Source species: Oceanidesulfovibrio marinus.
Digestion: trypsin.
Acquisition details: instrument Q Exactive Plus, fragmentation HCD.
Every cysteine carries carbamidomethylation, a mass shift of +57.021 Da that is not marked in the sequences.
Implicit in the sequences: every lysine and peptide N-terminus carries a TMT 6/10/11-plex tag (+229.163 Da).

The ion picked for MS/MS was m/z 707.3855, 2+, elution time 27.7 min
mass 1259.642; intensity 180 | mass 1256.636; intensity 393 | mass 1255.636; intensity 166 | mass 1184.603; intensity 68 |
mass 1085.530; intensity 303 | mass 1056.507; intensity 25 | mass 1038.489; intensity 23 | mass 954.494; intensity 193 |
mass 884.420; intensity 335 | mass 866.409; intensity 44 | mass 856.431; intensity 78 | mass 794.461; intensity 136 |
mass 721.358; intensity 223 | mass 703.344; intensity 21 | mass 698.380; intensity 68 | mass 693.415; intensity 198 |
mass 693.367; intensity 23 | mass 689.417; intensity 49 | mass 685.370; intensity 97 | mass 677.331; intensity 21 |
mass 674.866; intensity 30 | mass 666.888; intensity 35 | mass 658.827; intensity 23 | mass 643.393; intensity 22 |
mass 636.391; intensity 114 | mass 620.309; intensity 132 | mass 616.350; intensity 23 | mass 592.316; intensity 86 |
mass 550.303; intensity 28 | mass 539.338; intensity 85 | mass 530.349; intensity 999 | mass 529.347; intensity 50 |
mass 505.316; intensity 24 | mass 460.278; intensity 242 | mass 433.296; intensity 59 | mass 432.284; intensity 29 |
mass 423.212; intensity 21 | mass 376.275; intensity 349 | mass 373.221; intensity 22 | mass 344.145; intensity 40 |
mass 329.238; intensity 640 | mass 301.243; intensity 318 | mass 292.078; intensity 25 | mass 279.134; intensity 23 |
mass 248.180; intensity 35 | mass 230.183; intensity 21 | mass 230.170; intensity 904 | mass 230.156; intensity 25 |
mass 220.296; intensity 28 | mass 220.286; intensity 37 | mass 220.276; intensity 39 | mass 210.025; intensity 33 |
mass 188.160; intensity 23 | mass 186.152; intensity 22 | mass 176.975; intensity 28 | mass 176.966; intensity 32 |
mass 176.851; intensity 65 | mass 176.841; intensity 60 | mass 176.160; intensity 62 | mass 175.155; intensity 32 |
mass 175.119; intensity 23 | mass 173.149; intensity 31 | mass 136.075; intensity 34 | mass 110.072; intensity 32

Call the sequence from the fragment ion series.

Precursor: m/z 707.3855; charge: 2+; neutral mass: 1412.756 Da.

Take water plus a proton (19.018) as the start and read the y series from the C-terminus:
y1 376.275: +357.257 = K(+229.16)
y2 433.296: +57.021 = G
y3 530.349: +97.053 = P
y4 693.415: +163.066 = Y
y5 794.461: +101.046 = T
y6 954.494: +160.033 = C(+57.02)
y7 1085.530: +131.036 = M
Step from the final y ion to the whole peptide (MH+): 328.23 = V with the terminal +229.16

b ladder as read from the N-terminus, with a proton (1.007) as the base:
b1 329.238: +328.231 = V with the terminal +229.16
b2 460.278: +131.040 = M
b3 620.309: +160.031 = C(+57.02)
b4 721.358: +101.049 = T
b5 884.420: +163.062 = Y
b7 1038.489: +154.069 = possibly G + P
Taking water and the last b ion from MH+ leaves 357.26 = K(+229.16)

Matched peptide: VMCTYPGK. Calculated mass: 1412.756 Da.

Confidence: secure, 99%
Explained peaks: immonium Y (136.08), whole tag (230.17), int. MC (292.08), a1 (301.24), b1 (329.24), y1 (376.28), a2 (432.28), y2 (433.30), b2 (460.28), y3 (530.35), a3 (592.32), b3 (620.31), y4 (693.42), p-18(2+) (698.38), b4-18 (703.34), b4 (721.36), y5 (794.46), b5-18 (866.41), b5 (884.42), y6 (954.49), b7 (1038.49), y7 (1085.53)